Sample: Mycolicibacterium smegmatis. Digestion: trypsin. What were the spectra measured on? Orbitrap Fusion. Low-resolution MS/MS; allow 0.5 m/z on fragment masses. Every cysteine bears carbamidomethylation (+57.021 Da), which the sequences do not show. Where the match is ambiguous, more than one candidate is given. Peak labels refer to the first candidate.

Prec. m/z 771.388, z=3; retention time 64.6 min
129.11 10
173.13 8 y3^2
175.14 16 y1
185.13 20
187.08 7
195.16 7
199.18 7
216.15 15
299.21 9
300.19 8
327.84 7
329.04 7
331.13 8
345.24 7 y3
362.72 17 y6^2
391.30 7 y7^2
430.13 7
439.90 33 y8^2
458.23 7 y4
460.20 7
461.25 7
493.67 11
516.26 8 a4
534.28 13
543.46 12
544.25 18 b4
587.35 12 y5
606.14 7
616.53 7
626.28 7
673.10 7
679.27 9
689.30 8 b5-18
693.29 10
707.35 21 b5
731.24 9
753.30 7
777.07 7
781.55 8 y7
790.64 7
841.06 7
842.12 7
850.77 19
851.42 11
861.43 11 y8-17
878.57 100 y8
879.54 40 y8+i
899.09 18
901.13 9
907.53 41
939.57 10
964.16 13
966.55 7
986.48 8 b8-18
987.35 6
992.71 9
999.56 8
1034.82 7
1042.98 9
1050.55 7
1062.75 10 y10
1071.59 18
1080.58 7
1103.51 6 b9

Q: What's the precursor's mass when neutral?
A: Mass (neutral) 2311.142 Da, computed as (m/z − 1.00728) × 3.

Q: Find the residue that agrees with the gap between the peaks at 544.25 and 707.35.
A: The separation is 163.10, consistent with tyrosine (Y) at residue mass 163.06.

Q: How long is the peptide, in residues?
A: Residues: 20.

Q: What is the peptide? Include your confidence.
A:
- EYNHYPLSVM[+15.9949]ALPGHELGLR	0.99

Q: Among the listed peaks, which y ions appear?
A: y1, y3, y4, y5, y6, y7, y8 and y10.

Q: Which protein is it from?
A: Linear gramicidin synthetase subunit D (mps2, Q3L891), residues 1450 to 1469.